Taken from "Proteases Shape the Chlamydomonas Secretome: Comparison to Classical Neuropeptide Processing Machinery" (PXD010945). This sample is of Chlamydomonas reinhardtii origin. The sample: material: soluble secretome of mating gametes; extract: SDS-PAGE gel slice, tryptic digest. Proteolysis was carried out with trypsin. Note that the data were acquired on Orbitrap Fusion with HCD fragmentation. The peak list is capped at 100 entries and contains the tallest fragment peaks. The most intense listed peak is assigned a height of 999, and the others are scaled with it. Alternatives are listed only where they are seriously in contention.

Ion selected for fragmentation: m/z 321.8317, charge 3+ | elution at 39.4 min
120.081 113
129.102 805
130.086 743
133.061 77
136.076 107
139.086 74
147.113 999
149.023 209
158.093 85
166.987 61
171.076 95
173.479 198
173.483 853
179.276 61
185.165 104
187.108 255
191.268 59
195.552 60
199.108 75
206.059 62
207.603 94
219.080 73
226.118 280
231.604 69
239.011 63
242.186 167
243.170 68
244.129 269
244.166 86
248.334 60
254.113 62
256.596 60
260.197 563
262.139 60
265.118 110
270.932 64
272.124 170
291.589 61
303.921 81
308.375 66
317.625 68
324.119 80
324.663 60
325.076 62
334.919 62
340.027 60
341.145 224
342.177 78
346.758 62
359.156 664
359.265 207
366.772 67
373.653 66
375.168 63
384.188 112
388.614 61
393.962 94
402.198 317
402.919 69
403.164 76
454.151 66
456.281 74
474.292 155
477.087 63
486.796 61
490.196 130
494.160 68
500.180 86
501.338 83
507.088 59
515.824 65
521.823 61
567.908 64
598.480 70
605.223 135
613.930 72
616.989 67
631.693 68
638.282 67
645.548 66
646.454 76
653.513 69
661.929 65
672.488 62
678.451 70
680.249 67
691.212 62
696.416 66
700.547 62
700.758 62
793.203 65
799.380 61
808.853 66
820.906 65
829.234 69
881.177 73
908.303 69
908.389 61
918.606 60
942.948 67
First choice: DKDMDVLK
How sure: 99%
PTMs: none | Elemental formula: C40H70N10O15S | Error: -1.0 ppm | Cleavages seen: 6 of 7 | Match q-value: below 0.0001
Matched peaks: y1 at 147.11, y2 at 260.20, y3 at 359.27, y4 at 474.29, b2 at 244.13, b3 at 359.16, b4 at 490.20, b5 at 605.22, y1-H2O at 129.10, y1-NH3 at 130.09, y2-H2O at 242.19, y2-NH3 at 243.17, y4-H2O at 456.28, b2-H2O at 226.12, b3-H2O at 341.15, b3-H2O^2 at 171.08, internal-KDM at 375.17